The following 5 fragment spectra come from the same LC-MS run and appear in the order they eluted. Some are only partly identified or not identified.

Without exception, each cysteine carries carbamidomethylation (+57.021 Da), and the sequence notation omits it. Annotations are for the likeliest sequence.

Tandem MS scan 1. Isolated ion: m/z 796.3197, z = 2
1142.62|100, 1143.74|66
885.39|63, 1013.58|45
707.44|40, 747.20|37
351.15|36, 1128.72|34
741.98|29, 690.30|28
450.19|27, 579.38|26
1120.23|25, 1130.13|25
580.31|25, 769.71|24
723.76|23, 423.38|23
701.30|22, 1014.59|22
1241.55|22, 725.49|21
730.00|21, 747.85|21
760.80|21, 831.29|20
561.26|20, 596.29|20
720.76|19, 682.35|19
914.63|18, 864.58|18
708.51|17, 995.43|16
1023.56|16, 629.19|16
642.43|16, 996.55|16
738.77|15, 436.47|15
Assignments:
436.47	y_4
596.29	y_5 +C
725.49	y_6 +E
885.39	y_7 +C
1013.58	y_8 +Q
1142.62	y_9 +E
1241.55	y_10 +V
351.15	b_3 +[Formyl]-QGH
450.19	b_4 +V
579.38	b_5 +E
707.44	b_6 +Q
995.43	y_8-H2O
561.26	b_5-H2O
708.51	b_6 13C
1014.59	y_8 13C
1143.74	y_9 13C
Putative peptide: [Formyl]-QGHVEQCECFGGR, 90%
Backbone bonds with an ion: 7 of 12 | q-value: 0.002

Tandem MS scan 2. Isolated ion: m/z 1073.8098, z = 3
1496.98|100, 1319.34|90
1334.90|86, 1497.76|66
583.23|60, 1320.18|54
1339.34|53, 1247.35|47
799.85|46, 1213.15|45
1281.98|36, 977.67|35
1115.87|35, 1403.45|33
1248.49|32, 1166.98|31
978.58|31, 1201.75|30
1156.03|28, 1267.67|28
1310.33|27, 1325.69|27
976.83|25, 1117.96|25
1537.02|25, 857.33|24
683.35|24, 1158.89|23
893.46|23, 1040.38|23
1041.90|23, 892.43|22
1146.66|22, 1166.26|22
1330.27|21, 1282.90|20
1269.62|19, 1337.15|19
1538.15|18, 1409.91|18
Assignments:
583.23	y_4
892.43	y_7 +PLV
1247.35	y_12
976.83	y_19 2+
1166.26	y_23 2+
1201.75	y_24 2+ +A
1281.98	y_25 2+ +C
1496.98	y_29 2+
1267.67	b_12
799.85	b_16 2+
1213.15	b_25 2+
1269.62	b_26 2+ +L
1319.34	b_27 2+ +V
1537.02	b_30 2+ +CFE
1310.33	b_27-H2O 2+
1248.49	y_12 13C
Putative peptide: VQSTELCAGHLAGGTDSCQGD[Dehydrated]SGGPLVCFEK, 10%; or VQSTELCAGHLAGGTD[Dehydrated]SCQGDSGGPLVCFEK, 10%; or VQSTELCAGHLAGGTDSCQGDS[Dehydrated]GGPLVCFEK, 5%; or VQSTELCAGHLAGGT[Dehydrated]DSCQGDSGGPLVCFEK, 5%

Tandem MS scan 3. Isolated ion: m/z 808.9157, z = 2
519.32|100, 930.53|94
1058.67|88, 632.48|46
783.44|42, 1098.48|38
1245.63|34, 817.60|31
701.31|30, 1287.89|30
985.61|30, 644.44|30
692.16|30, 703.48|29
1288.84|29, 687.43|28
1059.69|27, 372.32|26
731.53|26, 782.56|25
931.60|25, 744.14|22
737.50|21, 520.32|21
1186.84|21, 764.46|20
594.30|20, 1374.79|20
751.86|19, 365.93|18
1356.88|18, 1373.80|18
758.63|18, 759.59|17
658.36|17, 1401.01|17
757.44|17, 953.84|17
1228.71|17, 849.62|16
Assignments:
372.32	y_3 +QD[Dehydrated]K
519.32	y_4 +F
632.48	y_5 +L
703.48	y_6 +A
817.60	y_7 +N
930.53	y_8 +L
1058.67	y_9 +Q
1186.84	y_10 +Q
1287.89	y_11 +T
644.44	y_11 2+
701.31	y_12 2+ +L
687.43	b_6
985.61	b_9 +LNA
1245.63	b_11 +LF
1373.80	b_12 +Q
692.16	y_12-H2O 2+
782.56	b_7-H2O
783.44	b_7-NH3
1228.71	b_11-NH3
1356.88	b_12-NH3
520.32	y_4 13C
931.60	y_8 13C
1059.69	y_9 13C
1288.84	y_11 13C
Putative peptide: SELTQQLNALFQD[Dehydrated]K, 85%
Backbone bonds with an ion: 11 of 13 | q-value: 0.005

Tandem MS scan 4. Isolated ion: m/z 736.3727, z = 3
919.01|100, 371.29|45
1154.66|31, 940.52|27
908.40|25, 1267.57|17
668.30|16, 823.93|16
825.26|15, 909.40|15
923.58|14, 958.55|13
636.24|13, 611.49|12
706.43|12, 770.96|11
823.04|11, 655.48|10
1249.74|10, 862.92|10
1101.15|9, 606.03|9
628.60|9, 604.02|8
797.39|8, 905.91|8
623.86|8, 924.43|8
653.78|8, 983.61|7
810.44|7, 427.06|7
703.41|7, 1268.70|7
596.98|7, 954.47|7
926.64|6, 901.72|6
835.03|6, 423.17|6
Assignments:
371.29	y_3 +PVR
825.26	y_7
940.52	y_8 +D
427.06	b_4
668.30	b_6 +LQ
797.39	b_7 +E
926.64	b_8 +E
1154.66	b_10 +DL
1267.57	b_11 +I
919.01	b_16 2+
908.40	b_8-H2O
958.55	b_17-H2O 2+
909.40	b_8-H2O 13C
1268.70	b_11 13C
Putative peptide: ALEILQEEDLIDEDD[Dehydrated]IPVR, 15%; or ALEILQEEDLIDED[Dehydrated]DIPVR, 15%

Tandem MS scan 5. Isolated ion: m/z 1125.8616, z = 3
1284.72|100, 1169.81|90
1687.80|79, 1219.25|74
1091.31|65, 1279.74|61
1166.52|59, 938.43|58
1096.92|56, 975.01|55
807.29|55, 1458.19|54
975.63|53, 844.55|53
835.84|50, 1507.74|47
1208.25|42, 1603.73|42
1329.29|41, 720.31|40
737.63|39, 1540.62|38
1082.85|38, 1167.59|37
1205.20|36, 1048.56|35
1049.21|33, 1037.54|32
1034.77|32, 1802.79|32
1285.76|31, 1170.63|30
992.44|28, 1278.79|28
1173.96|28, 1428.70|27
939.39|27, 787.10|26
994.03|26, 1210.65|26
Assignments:
720.31	y_6
807.29	y_7 +S
938.43	y_8 +M
1037.54	y_9 +V
1166.52	y_10 +E
1279.74	y_11 +L
1540.62	y_13 +NF
1802.79	y_15 +DF
1507.74	y_26 2+
787.10	b_14 2+
975.01	b_17 2+ +DFN
1048.56	b_18 2+ +F
1169.81	b_20 2+ +LE
1219.25	b_21 2+ +V
1284.72	b_22 2+ +M
1458.19	b_25 2+ +SME
737.63	b_13 2+ or y_19 3+
844.55	y_14 2+ or b_15 2+
1687.80	y_14 or b_15
939.39	y_8 13C
1167.59	y_10 13C
Putative peptide: GRFPLYNLGFGHNVDFNFLEVMSMENNGR picked at isotope +1, 90%
Backbone bonds with an ion: 11 of 28

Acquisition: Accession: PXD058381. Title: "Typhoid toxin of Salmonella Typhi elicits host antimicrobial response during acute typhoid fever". This sample is of Homo sapiens origin. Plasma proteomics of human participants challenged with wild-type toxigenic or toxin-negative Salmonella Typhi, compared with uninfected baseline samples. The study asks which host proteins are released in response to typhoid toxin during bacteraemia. Recorded for this sample: material: blood plasma, immunodepleted of 14 abundant proteins. Proteolysis was carried out with trypsin. The instrument in this experiment was LTQ Orbitrap Elite; ions were fragmented by CID. Low-resolution MS/MS; allow 0.5 m/z on fragment masses.